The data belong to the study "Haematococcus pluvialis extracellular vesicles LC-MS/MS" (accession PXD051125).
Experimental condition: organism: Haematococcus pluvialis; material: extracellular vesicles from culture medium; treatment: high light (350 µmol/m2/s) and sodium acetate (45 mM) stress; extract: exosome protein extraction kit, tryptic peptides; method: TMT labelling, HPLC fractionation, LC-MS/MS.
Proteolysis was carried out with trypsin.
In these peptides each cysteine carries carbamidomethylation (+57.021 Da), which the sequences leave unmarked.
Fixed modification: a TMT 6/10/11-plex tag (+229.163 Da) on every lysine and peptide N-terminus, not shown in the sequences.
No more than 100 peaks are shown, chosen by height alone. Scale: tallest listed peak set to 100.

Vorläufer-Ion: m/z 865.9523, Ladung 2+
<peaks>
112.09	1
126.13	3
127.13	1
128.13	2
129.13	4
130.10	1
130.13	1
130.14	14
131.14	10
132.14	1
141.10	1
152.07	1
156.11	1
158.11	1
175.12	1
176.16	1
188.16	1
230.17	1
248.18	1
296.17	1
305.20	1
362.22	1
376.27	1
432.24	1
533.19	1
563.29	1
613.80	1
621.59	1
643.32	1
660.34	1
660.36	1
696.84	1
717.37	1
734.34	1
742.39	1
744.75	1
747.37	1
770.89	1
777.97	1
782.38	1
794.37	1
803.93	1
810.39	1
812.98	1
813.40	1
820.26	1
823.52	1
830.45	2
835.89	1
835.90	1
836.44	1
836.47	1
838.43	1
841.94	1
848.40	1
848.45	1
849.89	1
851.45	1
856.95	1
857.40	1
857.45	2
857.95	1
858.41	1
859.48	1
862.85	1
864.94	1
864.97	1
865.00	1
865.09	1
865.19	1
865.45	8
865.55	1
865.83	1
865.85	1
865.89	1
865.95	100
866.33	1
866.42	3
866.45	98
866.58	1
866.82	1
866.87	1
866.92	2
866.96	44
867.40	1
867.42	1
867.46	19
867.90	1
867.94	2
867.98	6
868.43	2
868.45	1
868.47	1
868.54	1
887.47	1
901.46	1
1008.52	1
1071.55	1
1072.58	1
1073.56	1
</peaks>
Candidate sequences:
* GGSASAGLGPSPFGPSR, probability 99%
PTMs: only the fixed ones; Chemical formula: C72[13C]4H120N21[15N]O24; Backbone bonds with an ion: 7 of 16; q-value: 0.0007; Observed mass: 1729.890 Da; Order not shown by the fragments: G1-G7, F13-S16
Peaks accounted for:
m/z 112.09: R-NH3 immonium
m/z 126.13: tag reporter
m/z 127.13: tag reporter
m/z 128.13: tag reporter
m/z 129.13: tag reporter
m/z 130.13: tag reporter
m/z 130.14: tag reporter
m/z 131.14: tag reporter
m/z 132.14: tag reporter M+1
m/z 175.12: y1
m/z 563.29: y5
m/z 643.32: y6-NH3
m/z 660.34: y6
m/z 717.37: b7
m/z 747.37: y7
m/z 830.45: b8
m/z 856.95: precursor-H2O++
m/z 857.45: precursor-NH3++
m/z 857.95: precursor-NH3++ M+1
m/z 865.95: precursor++
m/z 866.45: precursor++ M+1
m/z 887.47: b9
m/z 901.46: y9
m/z 1071.55: b11